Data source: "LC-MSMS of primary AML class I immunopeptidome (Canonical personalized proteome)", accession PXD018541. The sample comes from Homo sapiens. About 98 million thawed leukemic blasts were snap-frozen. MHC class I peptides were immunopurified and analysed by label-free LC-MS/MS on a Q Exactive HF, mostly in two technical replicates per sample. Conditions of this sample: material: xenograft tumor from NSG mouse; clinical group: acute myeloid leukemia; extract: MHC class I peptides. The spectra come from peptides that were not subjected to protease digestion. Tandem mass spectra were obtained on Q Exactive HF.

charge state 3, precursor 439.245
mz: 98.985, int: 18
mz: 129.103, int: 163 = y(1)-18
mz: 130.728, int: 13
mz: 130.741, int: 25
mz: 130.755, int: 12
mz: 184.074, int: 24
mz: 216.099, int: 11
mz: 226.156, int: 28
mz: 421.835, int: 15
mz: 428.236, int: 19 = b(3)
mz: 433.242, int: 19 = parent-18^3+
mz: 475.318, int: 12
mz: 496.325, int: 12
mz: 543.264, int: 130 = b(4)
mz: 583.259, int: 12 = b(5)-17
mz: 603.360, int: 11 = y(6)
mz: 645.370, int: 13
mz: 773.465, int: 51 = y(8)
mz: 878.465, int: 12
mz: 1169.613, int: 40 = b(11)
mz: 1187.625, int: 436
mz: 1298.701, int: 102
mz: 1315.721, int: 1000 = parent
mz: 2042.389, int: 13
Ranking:
- RRDDGLSAAARK, 90%
Matched intensity: 66% | Bonds covered: 4 of 11 | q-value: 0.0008 | Protein: Small EDRK-rich factor 2 (SERF2, P84101) | Species: Homo sapiens | Residues the ladder does not order: R1-D3, G5-L6, S7-R11